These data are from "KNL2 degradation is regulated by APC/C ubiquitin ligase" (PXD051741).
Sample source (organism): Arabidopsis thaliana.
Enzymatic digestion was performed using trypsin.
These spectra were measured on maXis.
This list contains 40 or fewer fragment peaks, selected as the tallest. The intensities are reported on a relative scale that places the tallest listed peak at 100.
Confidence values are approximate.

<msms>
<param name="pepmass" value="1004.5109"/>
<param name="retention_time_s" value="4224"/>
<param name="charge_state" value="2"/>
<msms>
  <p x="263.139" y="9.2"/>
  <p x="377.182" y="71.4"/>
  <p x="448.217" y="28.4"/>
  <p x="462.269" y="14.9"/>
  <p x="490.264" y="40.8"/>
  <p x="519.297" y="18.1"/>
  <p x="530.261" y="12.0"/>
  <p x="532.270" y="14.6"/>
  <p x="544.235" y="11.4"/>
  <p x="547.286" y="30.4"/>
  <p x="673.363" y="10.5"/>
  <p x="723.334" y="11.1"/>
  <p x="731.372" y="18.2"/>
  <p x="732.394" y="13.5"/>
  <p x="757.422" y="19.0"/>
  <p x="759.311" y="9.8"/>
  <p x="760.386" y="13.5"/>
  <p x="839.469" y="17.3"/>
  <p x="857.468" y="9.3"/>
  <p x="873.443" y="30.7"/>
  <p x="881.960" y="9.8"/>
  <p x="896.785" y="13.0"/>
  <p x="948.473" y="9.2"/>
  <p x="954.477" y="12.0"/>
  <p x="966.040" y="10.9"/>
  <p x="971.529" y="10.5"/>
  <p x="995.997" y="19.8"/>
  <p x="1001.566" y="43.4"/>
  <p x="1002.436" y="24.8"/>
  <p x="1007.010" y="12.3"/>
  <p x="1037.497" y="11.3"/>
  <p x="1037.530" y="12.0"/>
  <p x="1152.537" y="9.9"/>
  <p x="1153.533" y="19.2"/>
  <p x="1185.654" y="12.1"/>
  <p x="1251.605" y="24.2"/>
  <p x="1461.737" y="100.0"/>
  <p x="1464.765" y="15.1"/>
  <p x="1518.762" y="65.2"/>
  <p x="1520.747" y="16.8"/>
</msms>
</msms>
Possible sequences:
#1 YVNLGPIVDFC(+57.02)VVDLER | very high, 99%
PTMs: carbamidomethylation on C11
Elemental formula: C91H142N22O27S
Theoretical neutral mass: 2007.0135 Da
Explained intensity: 62%
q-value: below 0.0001
Precursor neutral mass: 2007.007 Da
Annotation: y12+ at 1461.74, b3+ at 377.18, y13+ at 1518.76, b4+ at 490.26, y15++ at 873.44, b5+ at 547.29, y10+ at 1251.61, prec-NH3++ at 996.00, b7+ at 757.42, y12++ at 731.37, b8-NH3+ at 839.47, a4+ at 462.27, y4+ at 532.27, b5-NH3+ at 530.26, b9-NH3+ at 954.48, y8+ at 1037.50, b9+ at 971.53, y9+ at 1152.54, b2+ at 263.14